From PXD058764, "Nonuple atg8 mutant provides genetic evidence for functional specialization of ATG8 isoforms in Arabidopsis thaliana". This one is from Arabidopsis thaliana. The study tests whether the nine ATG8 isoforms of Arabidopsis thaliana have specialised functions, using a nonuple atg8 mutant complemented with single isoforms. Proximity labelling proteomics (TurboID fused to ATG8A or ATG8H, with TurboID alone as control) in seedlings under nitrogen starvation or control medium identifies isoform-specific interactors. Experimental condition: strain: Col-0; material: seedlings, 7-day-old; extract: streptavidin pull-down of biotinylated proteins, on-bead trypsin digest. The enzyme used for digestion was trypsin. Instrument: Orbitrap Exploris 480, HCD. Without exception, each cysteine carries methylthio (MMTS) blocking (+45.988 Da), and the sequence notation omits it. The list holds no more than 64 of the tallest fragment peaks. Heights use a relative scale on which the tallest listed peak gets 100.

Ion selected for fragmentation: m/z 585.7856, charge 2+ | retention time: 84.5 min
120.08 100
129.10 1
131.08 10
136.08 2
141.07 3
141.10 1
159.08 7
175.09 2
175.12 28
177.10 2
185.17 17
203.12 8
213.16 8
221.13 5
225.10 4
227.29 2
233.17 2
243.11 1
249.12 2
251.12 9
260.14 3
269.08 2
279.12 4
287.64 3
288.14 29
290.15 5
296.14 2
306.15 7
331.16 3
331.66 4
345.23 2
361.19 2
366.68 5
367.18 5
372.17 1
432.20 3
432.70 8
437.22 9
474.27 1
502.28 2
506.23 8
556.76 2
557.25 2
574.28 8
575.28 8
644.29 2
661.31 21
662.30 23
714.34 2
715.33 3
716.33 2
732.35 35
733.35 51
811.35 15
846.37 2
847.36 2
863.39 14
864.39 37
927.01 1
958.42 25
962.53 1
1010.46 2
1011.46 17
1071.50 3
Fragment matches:
y1 175.12
y3 345.23
y4 474.27
y7 811.35
y8 958.42
y9 1071.50
b2 213.16
a2 185.17
Imm-F 120.08
Possible sequences: {"VLFCSTEIGR": 0.99}
Calculated mass: 1169.5573 Da
Mass error: -0.6 ppm
Cleavages seen: 6 of 9
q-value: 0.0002
Observed mass: 1169.557 Da